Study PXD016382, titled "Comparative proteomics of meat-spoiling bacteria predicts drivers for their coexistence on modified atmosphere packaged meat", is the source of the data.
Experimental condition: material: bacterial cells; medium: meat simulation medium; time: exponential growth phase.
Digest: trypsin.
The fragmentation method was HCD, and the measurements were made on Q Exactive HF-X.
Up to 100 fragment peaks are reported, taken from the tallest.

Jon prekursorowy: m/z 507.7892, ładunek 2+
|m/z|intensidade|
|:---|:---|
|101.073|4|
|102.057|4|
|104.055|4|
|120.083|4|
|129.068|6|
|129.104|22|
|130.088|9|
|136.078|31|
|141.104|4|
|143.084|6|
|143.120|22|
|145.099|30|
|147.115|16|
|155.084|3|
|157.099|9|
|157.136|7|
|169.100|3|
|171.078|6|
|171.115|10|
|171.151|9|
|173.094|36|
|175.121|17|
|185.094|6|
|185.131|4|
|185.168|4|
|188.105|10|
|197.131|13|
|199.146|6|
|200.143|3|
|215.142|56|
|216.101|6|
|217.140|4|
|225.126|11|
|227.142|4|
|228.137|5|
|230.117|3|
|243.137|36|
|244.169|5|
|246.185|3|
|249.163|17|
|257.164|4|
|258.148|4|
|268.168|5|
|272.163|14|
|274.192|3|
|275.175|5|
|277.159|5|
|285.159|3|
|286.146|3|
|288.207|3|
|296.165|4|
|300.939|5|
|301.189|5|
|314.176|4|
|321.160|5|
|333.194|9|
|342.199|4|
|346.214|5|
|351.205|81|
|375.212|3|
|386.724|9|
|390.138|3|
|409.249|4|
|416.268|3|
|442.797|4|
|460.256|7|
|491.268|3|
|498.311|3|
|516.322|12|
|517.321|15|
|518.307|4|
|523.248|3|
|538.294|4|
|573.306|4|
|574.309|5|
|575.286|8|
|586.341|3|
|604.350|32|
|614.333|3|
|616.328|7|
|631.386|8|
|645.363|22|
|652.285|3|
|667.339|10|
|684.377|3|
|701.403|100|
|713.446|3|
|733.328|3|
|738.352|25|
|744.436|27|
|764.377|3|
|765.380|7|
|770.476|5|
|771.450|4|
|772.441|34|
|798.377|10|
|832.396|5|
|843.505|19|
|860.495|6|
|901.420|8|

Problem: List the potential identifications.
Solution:
* ELAPSTQLR (confident, 99%)

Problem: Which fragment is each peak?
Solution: 701.403 [y6], 351.205 [y6(2+)], 215.142 [a2], 243.137 [b2], 772.441 [y7], 604.350 [y5], 175.121 [y1], 517.321 [y4], 225.126 [b2-H2O], 386.724 [y7(2+)], 296.165 [b3-H2O], 314.176 [b3], 101.073 [immonium Q], 342.199 [y6-H2O(2+)], 102.057 [a1], 684.377 [y6-NH3], 416.268 [y3], 288.207 [y2], 286.146 [int PST], 586.341 [y5-H2O]
Likely co-fragmented peptide: TAVVEGLAQK (2+), giving 147.115 [y1], 173.094 [b2], 272.163 [b3], 275.175 [y2], 346.214 [y3], 516.322 [y5], 645.363 [y6], 744.436 [y7], 843.505 [y8]